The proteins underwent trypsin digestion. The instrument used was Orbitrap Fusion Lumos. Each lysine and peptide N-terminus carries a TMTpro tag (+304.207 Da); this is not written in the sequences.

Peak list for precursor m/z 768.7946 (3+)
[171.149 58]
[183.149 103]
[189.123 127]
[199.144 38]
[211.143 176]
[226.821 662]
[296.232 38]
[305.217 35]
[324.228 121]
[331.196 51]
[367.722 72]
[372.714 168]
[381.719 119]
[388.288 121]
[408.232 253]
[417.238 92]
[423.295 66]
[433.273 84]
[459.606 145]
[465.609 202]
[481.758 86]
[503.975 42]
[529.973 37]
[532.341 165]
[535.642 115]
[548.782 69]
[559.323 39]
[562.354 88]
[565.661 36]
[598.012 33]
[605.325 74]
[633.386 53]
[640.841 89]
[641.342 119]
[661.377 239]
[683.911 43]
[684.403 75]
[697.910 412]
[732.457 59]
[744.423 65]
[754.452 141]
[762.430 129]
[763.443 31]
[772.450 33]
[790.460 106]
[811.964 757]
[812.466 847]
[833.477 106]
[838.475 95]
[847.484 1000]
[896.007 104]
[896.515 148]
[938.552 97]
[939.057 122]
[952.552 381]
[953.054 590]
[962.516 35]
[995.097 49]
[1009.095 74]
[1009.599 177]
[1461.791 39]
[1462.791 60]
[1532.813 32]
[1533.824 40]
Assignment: GAVETAEKLDAPLIVVA
Certainty: 0.99
Mods: only the fixed ones; Elemental formula: C92[13C]14H180N20[15N]4O31; Error: +1.0 ppm; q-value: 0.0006; Neutral mass: 2303.362 Da; Cleavage: one end was not made by the enzyme; Stretches of unproven order: G1-A2, A6-E7, V16-A17
Labelled peaks:
[171.149 58] (?)
[183.149 103] (?)
[189.123 127] (y2)
[199.144 38] (?)
[211.143 176] (?)
[226.821 662] (?)
[296.232 38] (?)
[305.217 35] (?)
[324.228 121] (int(PLI))
[331.196 51] (?)
[367.722 72] (?)
[372.714 168] (?)
[381.719 119] (?)
[388.288 121] (?)
[408.232 253] (?)
[417.238 92] (?)
[423.295 66] (int(PLIV))
[433.273 84] (b2)
[459.606 145] (?)
[465.609 202] (?)
[481.758 86] (?)
[503.975 42] (?)
[529.973 37] (?)
[532.341 165] (b3)
[535.642 115] (?)
[548.782 69] (?)
[559.323 39] (?)
[562.354 88] (?)
[565.661 36] (?)
[598.012 33] (?)
[605.325 74] (?)
[633.386 53] (a4)
[640.841 89] (?)
[641.342 119] (?)
[661.377 239] (b4)
[683.911 43] (?)
[684.403 75] (?)
[697.910 412] (b8 2+)
[732.457 59] (int(KLDA))
[744.423 65] (b5-H2O)
[754.452 141] (b9 2+)
[762.430 129] (b5)
[763.443 31] (?)
[772.450 33] (?)
[790.460 106] (int(EKLD))
[811.964 757] (b10 2+)
[812.466 847] (b10 2+ isotope)
[833.477 106] (?)
[838.475 95] (b11-H2O 2+)
[847.484 1000] (b11 2+)
[896.007 104] (b12 2+)
[896.515 148] (b12 2+ isotope)
[938.552 97] (?)
[939.057 122] (?)
[952.552 381] (b13 2+)
[953.054 590] (b13 2+ isotope)
[962.516 35] (b7)
[995.097 49] (?)
[1009.095 74] (b14 2+)
[1009.599 177] (?)
[1461.791 39] (?)
[1462.791 60] (?)
[1532.813 32] (?)
[1533.824 40] (?)